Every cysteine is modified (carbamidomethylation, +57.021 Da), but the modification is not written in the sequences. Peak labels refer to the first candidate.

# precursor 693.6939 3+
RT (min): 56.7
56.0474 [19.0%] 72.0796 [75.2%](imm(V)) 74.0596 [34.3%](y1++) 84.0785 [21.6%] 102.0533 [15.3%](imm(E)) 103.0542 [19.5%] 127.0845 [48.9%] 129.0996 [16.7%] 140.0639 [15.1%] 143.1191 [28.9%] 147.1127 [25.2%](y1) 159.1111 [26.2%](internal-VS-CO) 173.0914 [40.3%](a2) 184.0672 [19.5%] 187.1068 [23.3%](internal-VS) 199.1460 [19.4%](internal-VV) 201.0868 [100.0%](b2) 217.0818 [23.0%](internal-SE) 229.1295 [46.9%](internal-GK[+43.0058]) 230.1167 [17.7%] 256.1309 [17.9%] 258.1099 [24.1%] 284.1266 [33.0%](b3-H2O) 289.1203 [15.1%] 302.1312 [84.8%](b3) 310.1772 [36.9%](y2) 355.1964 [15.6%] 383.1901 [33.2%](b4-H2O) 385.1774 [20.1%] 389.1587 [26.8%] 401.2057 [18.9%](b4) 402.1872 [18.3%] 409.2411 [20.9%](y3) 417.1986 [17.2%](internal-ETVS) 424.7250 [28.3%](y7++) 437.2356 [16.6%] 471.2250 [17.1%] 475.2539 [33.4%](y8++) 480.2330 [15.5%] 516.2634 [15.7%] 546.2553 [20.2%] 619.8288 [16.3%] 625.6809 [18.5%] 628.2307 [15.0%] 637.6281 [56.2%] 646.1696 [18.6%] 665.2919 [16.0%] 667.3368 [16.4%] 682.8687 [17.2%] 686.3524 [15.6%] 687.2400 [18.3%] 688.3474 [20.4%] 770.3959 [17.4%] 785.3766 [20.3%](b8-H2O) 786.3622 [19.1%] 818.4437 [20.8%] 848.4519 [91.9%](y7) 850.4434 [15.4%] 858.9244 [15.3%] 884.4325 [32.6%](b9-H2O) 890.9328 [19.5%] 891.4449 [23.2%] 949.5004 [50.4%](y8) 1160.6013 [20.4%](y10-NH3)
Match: AETVSEVSVGK[+43.0058]TPNEVVYK (uncertain)

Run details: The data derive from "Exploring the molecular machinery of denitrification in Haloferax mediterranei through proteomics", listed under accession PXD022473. This sample is of Haloferax mediterranei ATCC 33500 origin. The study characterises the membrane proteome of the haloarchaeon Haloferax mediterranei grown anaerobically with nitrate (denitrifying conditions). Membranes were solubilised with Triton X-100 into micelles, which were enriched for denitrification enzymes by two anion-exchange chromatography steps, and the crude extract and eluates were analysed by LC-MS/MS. Sample details: strain: R-4 (ATCC 33500); material: membrane fraction (detergent micelles); genotype: wild type; treatment: anaerobic with 50 mM nitrate (denitrifying); time: 6 days anaerobic incubation; medium: 20% salt water with 0.5% yeast extract; extract: Triton X-100 solubilised membrane proteins; method: reversed-phase peptide LC, positive ESI QTOF, Auto MS/MS. Digestion: trypsin. These are CID spectra.